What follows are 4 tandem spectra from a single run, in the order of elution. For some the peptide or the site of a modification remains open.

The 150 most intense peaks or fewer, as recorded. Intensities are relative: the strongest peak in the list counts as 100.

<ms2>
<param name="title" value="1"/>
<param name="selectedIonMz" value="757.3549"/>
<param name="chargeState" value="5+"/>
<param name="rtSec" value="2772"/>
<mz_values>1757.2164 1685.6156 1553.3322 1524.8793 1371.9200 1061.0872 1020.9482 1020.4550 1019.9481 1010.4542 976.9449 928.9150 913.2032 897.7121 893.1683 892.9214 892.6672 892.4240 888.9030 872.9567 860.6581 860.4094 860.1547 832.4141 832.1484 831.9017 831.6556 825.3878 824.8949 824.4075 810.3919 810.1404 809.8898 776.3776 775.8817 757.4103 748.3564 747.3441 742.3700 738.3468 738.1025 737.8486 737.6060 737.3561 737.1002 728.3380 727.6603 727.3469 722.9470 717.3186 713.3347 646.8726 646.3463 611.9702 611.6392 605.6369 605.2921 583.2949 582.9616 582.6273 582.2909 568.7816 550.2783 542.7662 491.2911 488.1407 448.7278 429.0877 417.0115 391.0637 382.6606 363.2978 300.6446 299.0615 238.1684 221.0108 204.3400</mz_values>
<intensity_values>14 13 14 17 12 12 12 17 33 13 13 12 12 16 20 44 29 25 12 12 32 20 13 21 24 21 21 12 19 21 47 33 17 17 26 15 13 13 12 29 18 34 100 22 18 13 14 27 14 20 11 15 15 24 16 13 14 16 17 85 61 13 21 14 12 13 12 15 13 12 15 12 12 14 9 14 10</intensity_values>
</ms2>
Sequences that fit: not identified

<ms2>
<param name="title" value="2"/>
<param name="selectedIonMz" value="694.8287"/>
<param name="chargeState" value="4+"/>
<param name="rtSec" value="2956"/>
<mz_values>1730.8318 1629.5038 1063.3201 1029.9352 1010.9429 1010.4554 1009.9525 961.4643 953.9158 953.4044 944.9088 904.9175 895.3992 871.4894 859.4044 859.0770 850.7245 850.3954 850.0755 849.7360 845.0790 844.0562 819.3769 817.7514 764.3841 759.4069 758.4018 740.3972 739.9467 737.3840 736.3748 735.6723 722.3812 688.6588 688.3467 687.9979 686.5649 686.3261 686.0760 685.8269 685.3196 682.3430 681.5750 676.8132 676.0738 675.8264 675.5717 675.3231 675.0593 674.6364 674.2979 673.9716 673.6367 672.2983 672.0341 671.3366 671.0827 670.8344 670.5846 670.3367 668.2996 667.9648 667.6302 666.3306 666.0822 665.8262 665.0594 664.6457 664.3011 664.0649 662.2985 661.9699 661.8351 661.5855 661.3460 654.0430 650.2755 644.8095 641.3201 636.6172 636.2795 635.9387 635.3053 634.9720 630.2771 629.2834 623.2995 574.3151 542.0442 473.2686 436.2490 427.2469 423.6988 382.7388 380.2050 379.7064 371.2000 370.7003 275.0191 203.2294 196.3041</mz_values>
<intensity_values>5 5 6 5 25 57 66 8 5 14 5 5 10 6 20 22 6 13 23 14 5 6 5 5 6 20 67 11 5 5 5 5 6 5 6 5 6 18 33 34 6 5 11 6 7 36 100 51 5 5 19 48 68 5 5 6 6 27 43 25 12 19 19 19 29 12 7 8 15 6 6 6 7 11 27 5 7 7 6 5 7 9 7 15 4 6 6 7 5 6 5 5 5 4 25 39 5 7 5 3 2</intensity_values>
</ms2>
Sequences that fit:
1) LPGVYEVLFYNETEESPGMM(+15.99)LWR [speculative, 15%]
2) LPGVYEVLFYNETEESPGM(+15.99)MLWR [speculative, 10%]
Peak assignments (best match): 641.3201 = b6-H2O | 676.8132 = y11 2+ | 740.3972 = b7-H2O | 758.4018 = b7 | 759.4069 = b7 M+1 | 871.4894 = b8 | 944.9088 = y15-NH3 2+ | 953.4044 = y15 2+ | 1009.9525 = y16 2+ | 1010.4554 = y16 2+ M+1

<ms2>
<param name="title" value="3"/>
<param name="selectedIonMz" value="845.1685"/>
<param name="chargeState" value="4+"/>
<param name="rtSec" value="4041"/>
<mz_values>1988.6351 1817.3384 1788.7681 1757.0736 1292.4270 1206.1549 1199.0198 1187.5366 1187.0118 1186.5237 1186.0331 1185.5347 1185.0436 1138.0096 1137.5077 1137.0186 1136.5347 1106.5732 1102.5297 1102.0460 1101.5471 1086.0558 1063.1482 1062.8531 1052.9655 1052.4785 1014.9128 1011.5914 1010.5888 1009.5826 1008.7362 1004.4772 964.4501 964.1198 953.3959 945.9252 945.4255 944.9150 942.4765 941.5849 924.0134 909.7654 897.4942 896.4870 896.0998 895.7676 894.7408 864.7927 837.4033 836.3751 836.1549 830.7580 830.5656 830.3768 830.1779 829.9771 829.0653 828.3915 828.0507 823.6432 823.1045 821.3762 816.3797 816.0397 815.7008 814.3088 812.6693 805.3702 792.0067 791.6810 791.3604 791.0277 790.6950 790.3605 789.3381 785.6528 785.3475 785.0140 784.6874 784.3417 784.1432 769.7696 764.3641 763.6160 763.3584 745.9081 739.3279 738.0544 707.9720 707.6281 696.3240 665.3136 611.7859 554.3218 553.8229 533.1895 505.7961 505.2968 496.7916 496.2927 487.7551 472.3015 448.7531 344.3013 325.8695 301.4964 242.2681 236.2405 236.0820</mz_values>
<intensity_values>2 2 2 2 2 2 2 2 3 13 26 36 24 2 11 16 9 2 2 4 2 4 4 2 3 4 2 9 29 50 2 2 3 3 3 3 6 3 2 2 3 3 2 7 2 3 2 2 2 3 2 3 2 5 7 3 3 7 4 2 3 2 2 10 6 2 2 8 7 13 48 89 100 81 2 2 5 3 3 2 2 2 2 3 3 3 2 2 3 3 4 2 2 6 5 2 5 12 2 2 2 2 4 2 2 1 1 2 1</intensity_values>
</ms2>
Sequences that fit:
1) GSGGSRLPLALPPASQGC(+57.02)SSGGSGSSAGGSGNPRPPR [tentative, 60%]
Peak assignments: 448.7531 = b10 2+ | 496.2927 = b11-H2O 2+ | 496.7916 = b11-H2O 2+ M+1 | 505.2968 = b11 2+ | 505.7961 = b11 2+ M+1 | 553.8229 = b12 2+ | 554.3218 = b12 2+ M+1 | 790.3605 = y26 3+ | 790.6950 = y26 3+ M+1 | 791.0277 = y26 3+ M+2 | 791.3604 = y26 3+ M+3 | 828.0507 = y27 3+ | 828.3915 = y27 3+ M+1 | 896.4870 = b10 | 897.4942 = b10 M+1 | 944.9150 = y21 2+ | 1009.5826 = b11 | 1010.5888 = b11 M+1 | 1011.5914 = b11 M+2 | 1052.4785 = y23 2+ | 1136.5347 = y25 2+ | 1185.0436 = y26 2+

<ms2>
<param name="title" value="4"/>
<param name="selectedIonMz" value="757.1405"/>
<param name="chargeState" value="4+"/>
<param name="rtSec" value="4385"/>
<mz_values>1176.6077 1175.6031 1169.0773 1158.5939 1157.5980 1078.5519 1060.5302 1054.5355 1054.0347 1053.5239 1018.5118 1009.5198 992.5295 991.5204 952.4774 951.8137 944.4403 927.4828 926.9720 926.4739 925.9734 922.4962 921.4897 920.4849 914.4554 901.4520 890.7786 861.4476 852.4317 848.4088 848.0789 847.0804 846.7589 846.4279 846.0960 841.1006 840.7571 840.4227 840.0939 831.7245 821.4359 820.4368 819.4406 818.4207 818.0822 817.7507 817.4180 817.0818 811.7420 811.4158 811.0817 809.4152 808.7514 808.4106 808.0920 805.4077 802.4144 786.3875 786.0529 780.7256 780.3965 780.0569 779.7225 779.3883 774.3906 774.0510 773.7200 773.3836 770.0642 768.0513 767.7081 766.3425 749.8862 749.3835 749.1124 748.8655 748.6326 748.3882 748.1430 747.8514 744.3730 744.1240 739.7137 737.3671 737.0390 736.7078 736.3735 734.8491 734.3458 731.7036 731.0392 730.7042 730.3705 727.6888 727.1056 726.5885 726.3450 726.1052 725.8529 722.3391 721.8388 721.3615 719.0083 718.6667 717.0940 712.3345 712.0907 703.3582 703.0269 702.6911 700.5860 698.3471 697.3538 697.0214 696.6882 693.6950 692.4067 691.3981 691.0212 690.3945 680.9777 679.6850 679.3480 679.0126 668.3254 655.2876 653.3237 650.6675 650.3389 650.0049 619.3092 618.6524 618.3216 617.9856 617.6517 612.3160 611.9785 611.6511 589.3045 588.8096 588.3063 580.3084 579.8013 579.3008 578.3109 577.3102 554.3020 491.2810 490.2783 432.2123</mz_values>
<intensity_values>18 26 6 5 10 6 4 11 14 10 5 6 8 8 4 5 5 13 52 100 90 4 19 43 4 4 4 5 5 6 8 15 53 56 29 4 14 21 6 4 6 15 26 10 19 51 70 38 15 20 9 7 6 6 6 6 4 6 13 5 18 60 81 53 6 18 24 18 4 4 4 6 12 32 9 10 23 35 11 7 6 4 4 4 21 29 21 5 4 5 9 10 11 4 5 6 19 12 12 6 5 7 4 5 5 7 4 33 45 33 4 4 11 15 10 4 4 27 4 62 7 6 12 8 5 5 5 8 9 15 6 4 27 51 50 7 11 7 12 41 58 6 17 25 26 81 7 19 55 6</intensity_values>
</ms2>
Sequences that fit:
1) (-17.03)-QRPLTTEAARKPGSSASEPSATELSPAFR [good, 90%]
Peak assignments: 432.2123 = b8-NH3 2+ | 490.2783 = y4 | 491.2810 = y4 M+1 | 554.3020 = b10 2+ | 577.3102 = y5 | 578.3109 = y5 M+1 | 579.3008 = y11-H2O 2+ | 579.8013 = y11-H2O 2+ M+1 | 580.3084 = y11-H2O 2+ M+2 | 588.3063 = y11 2+ | 588.8096 = y11 2+ M+1 | 617.6517 = b18 3+ | 617.9856 = b18 3+ M+1 | 618.3216 = b18 3+ M+2 | 618.6524 = b18 3+ M+3 | 650.0049 = b19 3+ | 650.3389 = b19 3+ M+1 | 650.6675 = b19 3+ M+2 | 679.0126 = b20 3+ | 679.3480 = b20 3+ M+1 | 679.6850 = b20 3+ M+2 | 690.3945 = y6 | 691.3981 = y6 M+1 | 692.4067 = y6 M+2 | 702.6911 = b21 3+ | 703.0269 = b21 3+ M+1 | 703.3582 = b21 3+ M+2 | 736.3735 = b22 3+ | 736.7078 = b22 3+ M+1 | 737.0390 = b22 3+ M+2 | 737.3671 = b22 3+ M+3 | 739.7137 = y22 3+ | 779.3883 = b23 3+ | 779.7225 = b23 3+ M+1 | 780.0569 = b23 3+ M+2 | 780.3965 = b23 3+ M+3 | 802.4144 = y7-NH3 | 809.4152 = b7 | 817.0818 = b24 3+ | 817.4180 = b24 3+ M+1 | 817.7507 = b24 3+ M+2 | 818.0822 = b24 3+ M+3 | 819.4406 = y7 | 820.4368 = y7 M+1 | 821.4359 = y7 M+2 | 846.0960 = b25 3+ | 846.4279 = b25 3+ M+1 | 846.7589 = b25 3+ M+2 | 861.4476 = b17 2+ | 920.4849 = y8 | 921.4897 = y8 M+1 | 922.4962 = y8 M+2 | 925.9734 = b18 2+ | 926.4739 = b18 2+ M+1 | 926.9720 = b18 2+ M+2 | 991.5204 = y9 | 992.5295 = y9 M+1 | 1053.5239 = b21 2+ | 1054.0347 = b21 2+ M+1 | 1054.5355 = b21 2+ M+2 | 1078.5519 = y10 | 1157.5980 = y11-H2O | 1158.5939 = y11-H2O M+1 | 1175.6031 = y11 | 1176.6077 = y11 M+1

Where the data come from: Species of origin: Mus musculus. Experimental condition: run type: fraction series; strain: C57BL/6; material: cerebellum; extract: synaptosome fraction; treatment: DSSO cross-linking; fraction: SCX fraction 17. Digestion of the proteins employed trypsin. The fragmentation method was CID, and the measurements were made on LTQ Orbitrap Elite.